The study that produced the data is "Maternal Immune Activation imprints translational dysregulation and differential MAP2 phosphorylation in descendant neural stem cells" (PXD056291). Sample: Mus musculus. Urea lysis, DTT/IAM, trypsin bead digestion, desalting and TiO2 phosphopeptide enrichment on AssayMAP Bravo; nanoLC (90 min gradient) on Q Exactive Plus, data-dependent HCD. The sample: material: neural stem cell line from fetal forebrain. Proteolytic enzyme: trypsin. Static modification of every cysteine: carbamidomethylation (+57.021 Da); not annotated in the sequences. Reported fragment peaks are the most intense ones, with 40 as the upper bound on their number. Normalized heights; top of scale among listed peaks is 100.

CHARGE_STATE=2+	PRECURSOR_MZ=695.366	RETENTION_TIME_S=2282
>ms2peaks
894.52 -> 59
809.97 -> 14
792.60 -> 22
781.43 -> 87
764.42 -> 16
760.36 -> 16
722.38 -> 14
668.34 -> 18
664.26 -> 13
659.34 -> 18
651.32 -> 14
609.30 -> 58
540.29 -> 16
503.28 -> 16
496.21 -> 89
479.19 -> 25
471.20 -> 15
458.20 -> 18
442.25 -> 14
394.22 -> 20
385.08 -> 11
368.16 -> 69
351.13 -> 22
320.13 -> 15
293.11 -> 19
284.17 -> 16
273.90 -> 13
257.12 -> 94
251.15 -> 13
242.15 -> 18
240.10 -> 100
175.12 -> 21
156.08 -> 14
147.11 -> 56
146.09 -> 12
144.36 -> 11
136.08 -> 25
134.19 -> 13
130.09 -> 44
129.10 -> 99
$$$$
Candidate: (-17.03)-QQQQLIQQQHK (confidence 50%); else (-17.03)-QQQQLLQQQHK (confidence 50%)
Leucine and isoleucine cannot be told apart here.
Observed mass: 1388.717 Da
Fragment matches (best match):
- 240.10: b2
- 129.10: y1-18
- 257.12: QQ internal
- 496.21: b4
- 781.43: y6
- 368.16: b3
- 894.52: y7
- 609.30: b5
- 147.11: y1
- 130.09: y1-17
- 479.19: b4-17
- 351.13: b3-17
- 668.34: y5
- 242.15: QL internal
- 503.28: y8-17^2
- 284.17: y2
- 764.42: y6-17
- 540.29: y4
- 651.32: y5-17
- 722.38: b6